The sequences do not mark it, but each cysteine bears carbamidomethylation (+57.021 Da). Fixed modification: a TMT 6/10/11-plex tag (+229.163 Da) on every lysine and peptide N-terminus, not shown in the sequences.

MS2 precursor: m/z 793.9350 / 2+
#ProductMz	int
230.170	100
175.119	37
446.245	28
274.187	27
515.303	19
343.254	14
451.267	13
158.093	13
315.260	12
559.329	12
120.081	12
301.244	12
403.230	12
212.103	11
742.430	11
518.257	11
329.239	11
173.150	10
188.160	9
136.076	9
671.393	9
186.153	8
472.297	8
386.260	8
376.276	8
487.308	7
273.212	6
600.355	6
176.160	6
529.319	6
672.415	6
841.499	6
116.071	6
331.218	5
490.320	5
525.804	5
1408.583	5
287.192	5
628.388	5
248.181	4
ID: IEGAAAVLDDEVR (prob. 99%)
Mods: only the fixed ones; Elemental formula: C65[13C]4H116N17[15N]O24; Precursor mass error: +2.5 ppm; Explained intensity: 54%; Bond coverage: 11 of 12; From protein: SAP domain-containing protein (EHUX00137_LOCUS41950, A0A7S3TPZ4); Precursor neutral mass: 1585.855 Da; Stretches of unproven order: L8-D9
Explained peaks:
- y1-NH3+, 158.093
- y1+, 175.119
- cleaved tag, 230.170
- y2+, 274.187
- a1+, 315.260
- b1+, 343.254
- y3+, 403.230
- b2+, 472.297
- y4+, 518.257
- b3+, 529.319
- b4+, 600.355
- b5+, 671.393
- b6+, 742.430
- b7+, 841.499

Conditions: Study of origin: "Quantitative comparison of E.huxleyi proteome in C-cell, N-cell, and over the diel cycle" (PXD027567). The sample derives from Emiliania huxleyi. Digestion was done with trypsin. Instrument and fragmentation method: Q Exactive HF, HCD.